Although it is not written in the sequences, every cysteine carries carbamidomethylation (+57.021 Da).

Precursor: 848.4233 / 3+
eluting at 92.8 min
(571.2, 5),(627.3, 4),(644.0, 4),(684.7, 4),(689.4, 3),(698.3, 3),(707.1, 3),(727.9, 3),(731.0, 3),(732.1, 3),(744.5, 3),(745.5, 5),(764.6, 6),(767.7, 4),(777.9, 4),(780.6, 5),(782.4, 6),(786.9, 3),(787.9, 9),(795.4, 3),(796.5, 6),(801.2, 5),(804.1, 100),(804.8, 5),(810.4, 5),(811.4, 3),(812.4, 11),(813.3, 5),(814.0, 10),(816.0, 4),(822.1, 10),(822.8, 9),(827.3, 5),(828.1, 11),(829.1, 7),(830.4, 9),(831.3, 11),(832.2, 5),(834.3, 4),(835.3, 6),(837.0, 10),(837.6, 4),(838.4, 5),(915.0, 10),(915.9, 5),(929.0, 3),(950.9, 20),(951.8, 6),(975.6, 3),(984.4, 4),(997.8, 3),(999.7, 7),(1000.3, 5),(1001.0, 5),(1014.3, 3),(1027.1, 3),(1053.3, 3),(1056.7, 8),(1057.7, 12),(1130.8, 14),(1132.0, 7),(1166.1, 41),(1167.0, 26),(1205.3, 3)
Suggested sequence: VLAFNVAWDNRDSAFGELVEYK
Match confidence: almost certain, 99%
Modifications: none
Chemical formula: C117H171N29O35
Calculated mass: 2542.2492 Da
Precursor error: -0.5 ppm
Explained intensity: 19%
Backbone bonds with an ion: 6 of 21
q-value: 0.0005
Order taken from the database: V1-L2, F4-V6, D9-F15, G16-K22
Explained peaks:
837.6  y7
822.1  y14^2
915.0  y15^2
950.9  y16^2
1130.8  y19^2
1166.1  y20^2

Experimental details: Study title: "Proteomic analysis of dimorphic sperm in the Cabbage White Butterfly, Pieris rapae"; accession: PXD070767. Species: Pieris rapae rapae. The sample: health: wild-caught adult male. Proteins were digested with trypsin. The instrument was Orbitrap Fusion Lumos, and the fragmentation method was CID. MS2 resolution: low (0.5 m/z tolerance).